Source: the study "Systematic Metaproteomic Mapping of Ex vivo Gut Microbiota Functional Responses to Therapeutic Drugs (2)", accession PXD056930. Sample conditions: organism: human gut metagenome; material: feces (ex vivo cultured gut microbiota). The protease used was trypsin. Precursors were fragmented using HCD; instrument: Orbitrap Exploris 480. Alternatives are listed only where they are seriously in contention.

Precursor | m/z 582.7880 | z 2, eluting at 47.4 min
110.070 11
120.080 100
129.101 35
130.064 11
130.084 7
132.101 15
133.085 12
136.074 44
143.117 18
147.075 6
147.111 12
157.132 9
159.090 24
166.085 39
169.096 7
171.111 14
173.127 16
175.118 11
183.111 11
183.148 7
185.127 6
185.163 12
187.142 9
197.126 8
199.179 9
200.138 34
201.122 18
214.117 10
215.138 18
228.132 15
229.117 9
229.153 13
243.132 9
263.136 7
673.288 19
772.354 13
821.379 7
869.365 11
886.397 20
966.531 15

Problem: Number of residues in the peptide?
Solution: Its length is 9 residues.

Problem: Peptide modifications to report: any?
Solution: No reportable modification.

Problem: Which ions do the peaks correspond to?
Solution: 166.085 [y1], 673.288 [b5], 772.354 [b6], 886.397 [b7], 869.365 [b7-NH3], 120.080 [immonium F], 159.090 [immonium W]

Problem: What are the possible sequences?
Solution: KDDQWVNIF
Chance of being right: 0.98
Runners-up: none found